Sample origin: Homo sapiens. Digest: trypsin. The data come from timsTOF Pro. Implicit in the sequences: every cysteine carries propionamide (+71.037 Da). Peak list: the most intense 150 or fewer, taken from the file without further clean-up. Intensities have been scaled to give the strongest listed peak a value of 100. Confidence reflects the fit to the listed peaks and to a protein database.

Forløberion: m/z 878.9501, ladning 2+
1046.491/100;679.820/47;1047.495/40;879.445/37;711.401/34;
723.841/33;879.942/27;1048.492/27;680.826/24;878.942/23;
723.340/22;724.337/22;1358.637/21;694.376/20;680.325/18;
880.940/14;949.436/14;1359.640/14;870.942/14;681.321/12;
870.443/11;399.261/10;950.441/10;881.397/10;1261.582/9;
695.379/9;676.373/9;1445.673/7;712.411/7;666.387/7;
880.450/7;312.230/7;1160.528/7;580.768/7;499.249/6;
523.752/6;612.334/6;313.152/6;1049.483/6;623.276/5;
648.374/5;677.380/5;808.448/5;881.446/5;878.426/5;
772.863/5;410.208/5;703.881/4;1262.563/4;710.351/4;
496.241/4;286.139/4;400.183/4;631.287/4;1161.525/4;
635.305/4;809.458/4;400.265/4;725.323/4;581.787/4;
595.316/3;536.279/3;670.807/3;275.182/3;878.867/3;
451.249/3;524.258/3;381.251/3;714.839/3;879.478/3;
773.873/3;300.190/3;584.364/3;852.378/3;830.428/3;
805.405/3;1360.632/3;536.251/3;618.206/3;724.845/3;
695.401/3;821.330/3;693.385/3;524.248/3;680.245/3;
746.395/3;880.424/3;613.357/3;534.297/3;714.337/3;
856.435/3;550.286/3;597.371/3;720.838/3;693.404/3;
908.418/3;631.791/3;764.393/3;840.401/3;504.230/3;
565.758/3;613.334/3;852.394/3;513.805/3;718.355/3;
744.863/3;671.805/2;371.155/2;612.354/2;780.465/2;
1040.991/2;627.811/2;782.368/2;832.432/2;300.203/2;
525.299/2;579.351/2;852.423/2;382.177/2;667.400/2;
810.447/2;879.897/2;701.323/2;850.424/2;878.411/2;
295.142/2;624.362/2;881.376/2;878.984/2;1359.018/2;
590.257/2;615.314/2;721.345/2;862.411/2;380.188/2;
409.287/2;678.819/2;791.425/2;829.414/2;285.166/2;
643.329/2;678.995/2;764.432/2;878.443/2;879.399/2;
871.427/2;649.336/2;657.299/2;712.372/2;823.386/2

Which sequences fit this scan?
VLVSPTNPPGATSSCQK
Chance of being right: 99%

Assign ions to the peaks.
y4 at 536.251, y5 at 623.276, y8 at 852.394, y9 at 949.436, y10 at 1046.491, y10 2+ at 523.752, y11 at 1160.528, y11 2+ at 580.768, y12 at 1261.582, y12 2+ at 631.287, y13 at 1358.637, y13 2+ at 679.820, y14 at 1445.673, y14 2+ at 723.340, y15 2+ at 772.863, y16 2+ at 829.414, b3 at 312.230, b4 at 399.261, b6 at 597.371, b7 at 711.401, b8 at 808.448, y13-H2O 2+ at 670.807, y14-H2O 2+ at 714.337, y14-NH3 2+ at 714.839, b4-H2O at 381.251, b6-H2O at 579.351, b7-H2O at 693.385, b7-NH3 at 694.376, b8-NH3 at 791.425, a8 at 780.465, precursor-NH3 2+ at 870.443, precursor 2+ at 878.942, int(SPT) at 286.139, int(LVS) at 300.190, int(PTN) at 313.152, int(SPTN) at 400.183, b4 isotope at 400.265, y10 2+ isotope at 524.258, y12 2+ isotope at 631.791, y13 2+ isotope at 680.325, y13 2+ 2nd isotope at 680.826, b7-NH3 isotope at 695.379, y14 2+ isotope at 723.841, y14 2+ 2nd isotope at 724.337, y14 2+ 3rd isotope at 724.845, b8 isotope at 809.458, precursor-NH3 2+ isotope at 870.942, precursor 2+ isotope at 879.445, precursor 2+ 2nd isotope at 879.942, precursor 2+ 3rd isotope at 880.450, y9 isotope at 950.441, y10 isotope at 1047.495, y10 2nd isotope at 1048.492, y11 isotope at 1161.525, y13 isotope at 1359.640, y13 2nd isotope at 1360.632

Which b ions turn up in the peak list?
b3, b4, b6, b7 and b8.

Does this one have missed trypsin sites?
Zero.